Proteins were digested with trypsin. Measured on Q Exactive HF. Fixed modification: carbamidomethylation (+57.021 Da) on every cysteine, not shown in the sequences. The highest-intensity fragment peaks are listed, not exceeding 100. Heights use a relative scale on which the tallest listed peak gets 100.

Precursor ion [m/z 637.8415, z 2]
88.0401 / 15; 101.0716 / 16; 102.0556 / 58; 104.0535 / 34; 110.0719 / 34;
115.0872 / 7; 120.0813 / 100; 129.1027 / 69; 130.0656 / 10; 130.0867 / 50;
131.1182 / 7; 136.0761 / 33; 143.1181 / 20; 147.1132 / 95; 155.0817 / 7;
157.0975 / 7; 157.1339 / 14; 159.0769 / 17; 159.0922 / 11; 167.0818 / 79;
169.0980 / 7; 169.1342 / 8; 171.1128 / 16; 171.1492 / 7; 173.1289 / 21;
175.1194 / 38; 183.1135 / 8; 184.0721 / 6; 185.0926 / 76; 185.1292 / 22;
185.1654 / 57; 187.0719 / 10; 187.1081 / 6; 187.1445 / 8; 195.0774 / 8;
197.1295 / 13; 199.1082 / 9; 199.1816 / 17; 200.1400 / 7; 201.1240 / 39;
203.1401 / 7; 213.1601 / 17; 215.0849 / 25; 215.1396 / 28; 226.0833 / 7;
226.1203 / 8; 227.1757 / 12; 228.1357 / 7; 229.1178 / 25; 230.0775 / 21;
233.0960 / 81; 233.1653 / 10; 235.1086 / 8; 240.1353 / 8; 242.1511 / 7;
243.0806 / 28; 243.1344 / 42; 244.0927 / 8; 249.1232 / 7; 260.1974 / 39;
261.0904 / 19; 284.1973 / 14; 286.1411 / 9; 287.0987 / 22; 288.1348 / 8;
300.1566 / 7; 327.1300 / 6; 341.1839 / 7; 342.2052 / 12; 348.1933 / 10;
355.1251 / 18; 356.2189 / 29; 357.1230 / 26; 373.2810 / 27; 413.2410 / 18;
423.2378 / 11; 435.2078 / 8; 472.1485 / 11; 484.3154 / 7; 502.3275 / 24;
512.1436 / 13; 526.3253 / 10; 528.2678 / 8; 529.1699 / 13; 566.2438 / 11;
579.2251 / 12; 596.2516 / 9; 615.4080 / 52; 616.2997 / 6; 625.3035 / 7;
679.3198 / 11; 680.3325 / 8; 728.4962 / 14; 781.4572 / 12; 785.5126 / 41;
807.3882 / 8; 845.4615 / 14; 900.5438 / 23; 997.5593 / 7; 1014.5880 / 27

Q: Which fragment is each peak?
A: y1 at 147.11; y2 at 260.20; y3 at 373.28; y4 at 502.33; y5 at 615.41; y6 at 728.50; y7 at 785.51; y8 at 900.54; y9 at 1014.59; b2 at 261.09; y1-H2O at 129.10; y1-NH3 at 130.09; y4-H2O at 484.32; y9-NH3 at 997.56; b2-H2O at 243.08; b3-H2O at 357.12; b4-H2O at 472.15; b5-H2O at 529.17; a1 at 102.06; a2 at 233.10; int. GIL at 284.20; int. DGI at 286.14; int. NDG at 287.10; int. ILE at 356.22; int. GILE at 413.24; imm(D) at 88.04; imm(M) at 104.05

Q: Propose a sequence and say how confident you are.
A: EMNDGILELIK
Confidence in the match: 0.99

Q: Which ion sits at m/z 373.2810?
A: What appears at m/z 373.2810 is y3, namely the last 3 residues (LIK), charge 1+.

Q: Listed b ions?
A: b2.

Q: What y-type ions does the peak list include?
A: y1, y2, y3, y4, y5, y6, y7, y8 and y9.